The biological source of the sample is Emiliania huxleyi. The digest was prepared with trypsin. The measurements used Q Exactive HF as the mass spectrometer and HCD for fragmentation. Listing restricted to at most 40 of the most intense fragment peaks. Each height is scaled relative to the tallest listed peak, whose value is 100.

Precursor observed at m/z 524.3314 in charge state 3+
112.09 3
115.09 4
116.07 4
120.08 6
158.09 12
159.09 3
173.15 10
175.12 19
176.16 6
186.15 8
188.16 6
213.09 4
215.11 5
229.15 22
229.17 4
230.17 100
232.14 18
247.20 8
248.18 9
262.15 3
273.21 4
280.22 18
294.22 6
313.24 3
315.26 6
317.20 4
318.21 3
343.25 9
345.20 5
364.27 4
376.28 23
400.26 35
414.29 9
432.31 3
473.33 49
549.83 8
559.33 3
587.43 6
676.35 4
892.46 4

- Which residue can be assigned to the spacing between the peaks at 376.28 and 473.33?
  The residue mass of proline (P) is 97.05, which matches the gap of 97.05.

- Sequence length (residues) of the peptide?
  It has 8 residues.

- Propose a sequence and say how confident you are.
  (tmt)-K(tmt)PDLADPK(tmt) (probable)

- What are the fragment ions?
  376.28 y1, 473.33 y2, 587.43 b1, 294.22 b1 2+, 400.26 b3 2+, 549.83 b6 2+, 230.17 intact tag

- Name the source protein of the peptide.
  Cytochrome b6-f complex subunit 4 (petD, Q4G3F7), residues 6 to 13.

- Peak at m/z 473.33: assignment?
  The m/z 473.33 peak is y2, meaning the last 2 residues (PK), charge 1+.

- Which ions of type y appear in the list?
  y1 and y2.